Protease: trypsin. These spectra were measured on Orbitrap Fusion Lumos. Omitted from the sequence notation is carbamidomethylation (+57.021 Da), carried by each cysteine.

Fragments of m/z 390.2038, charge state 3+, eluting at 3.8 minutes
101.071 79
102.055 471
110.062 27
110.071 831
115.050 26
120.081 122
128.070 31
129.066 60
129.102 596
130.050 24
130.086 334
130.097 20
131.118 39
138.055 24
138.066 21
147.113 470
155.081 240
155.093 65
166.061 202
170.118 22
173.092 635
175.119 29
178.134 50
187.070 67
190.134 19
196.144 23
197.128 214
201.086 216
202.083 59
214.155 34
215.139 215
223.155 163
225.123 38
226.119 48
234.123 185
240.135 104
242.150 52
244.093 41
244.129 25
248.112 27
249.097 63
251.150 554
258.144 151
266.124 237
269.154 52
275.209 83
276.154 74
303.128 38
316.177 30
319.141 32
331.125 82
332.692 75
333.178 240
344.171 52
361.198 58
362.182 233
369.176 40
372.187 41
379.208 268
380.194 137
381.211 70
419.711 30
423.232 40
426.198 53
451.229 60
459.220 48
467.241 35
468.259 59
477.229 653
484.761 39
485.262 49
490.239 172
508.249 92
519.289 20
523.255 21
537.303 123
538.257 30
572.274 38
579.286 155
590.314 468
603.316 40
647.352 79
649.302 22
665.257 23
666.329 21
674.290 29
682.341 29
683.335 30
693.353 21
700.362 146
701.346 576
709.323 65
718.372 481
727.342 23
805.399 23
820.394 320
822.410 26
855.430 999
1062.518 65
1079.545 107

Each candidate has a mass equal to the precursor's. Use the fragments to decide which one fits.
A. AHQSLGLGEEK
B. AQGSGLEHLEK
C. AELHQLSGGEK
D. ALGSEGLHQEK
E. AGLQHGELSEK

C = AELHQLSGGEK. Ion types: b and y; matched: 2 for A, 3 for B, 12 for C, 3 for D and 4 for E.

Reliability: 99%
Explained peaks: 147.11 y1 | 276.15 y2 | 333.18 y3 | 477.23 y5 | 590.31 y6 | 718.37 y7 | 855.43 y8 | 484.76 y9++ | 201.09 b2 | 451.23 b4 | 226.12 b4++ | 579.29 b5 | 129.10 y1-H2O | 130.09 y1-NH3 | 258.14 y2-H2O | 372.19 y4-H2O | 459.22 y5-H2O | 700.36 y7-H2O | 701.35 y7-NH3 | 1079.55 y10-H2O | 173.09 a2 | 423.23 a4 | 115.05 int(GG) | 187.07 int(GE) | 202.08 int(SGG) | 214.16 int(QL-CO) | 223.16 int(LH-CO) | 242.15 int(QL) | 244.09 int(GGE) | 251.15 int(LH) | 266.12 int(HQ) | 331.13 int(SGGE) | 362.18 int(ELH-H2O) | 379.21 int(LHQ) | 380.19 int(ELH) | 508.25 int(ELHQ) | 101.07 imm(Q) | 102.06 imm(E) | 110.07 imm(H)